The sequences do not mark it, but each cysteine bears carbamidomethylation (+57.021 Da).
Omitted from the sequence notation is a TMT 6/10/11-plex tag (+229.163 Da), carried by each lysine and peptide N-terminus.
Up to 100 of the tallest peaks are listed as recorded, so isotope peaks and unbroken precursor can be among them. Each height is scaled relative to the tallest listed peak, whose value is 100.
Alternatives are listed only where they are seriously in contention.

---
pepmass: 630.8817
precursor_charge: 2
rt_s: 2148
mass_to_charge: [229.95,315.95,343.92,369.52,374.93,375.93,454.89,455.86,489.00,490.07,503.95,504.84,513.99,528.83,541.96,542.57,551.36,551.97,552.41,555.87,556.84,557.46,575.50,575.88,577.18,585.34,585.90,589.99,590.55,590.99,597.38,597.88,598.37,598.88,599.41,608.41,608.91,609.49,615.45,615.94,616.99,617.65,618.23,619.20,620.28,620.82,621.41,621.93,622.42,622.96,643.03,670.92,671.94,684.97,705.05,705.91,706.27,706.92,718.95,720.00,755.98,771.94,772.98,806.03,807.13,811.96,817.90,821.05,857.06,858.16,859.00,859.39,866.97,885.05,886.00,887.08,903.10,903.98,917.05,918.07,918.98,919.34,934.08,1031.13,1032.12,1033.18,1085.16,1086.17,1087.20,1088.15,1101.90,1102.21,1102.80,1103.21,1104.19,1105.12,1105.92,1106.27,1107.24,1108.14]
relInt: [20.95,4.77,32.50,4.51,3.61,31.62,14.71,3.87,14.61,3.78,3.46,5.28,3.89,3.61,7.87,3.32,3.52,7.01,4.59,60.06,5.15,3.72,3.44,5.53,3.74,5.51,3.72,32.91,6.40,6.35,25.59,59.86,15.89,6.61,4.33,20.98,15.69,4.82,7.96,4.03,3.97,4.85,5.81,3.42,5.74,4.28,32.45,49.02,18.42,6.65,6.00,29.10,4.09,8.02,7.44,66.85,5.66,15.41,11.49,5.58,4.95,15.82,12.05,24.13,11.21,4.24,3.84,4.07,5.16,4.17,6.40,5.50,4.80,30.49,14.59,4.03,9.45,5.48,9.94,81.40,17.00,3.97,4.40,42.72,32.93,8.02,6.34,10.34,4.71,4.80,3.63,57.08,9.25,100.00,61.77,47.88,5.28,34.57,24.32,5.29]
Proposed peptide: PQSETLK [tentative, 60%]
Fragment annotation: y1 375.93, b2 454.89, b2 M+1 455.86, y2 489.00, y2 M+1 490.07, a3 513.99, b3 541.96, y3 589.99, precursor-H2O^2 621.93, b4 670.92, b4 M+1 671.94, y4 718.95, y4 M+1 720.00, b5 771.94, y5 806.03, y5 M+1 807.13, b6 885.05, b6 M+1 886.00, y6 934.08

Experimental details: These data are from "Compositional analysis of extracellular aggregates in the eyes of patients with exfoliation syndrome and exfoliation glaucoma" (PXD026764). Species sampled: Homo sapiens. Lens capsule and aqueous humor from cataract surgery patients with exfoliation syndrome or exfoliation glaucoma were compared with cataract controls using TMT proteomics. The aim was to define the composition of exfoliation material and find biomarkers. Conditions of this sample: material: lens capsule; fraction: 21% acetonitrile elution step. Proteins were digested with trypsin. Instrument: Orbitrap Fusion (fragmentation by CID). Fragment m/z values are accurate only to about 0.5.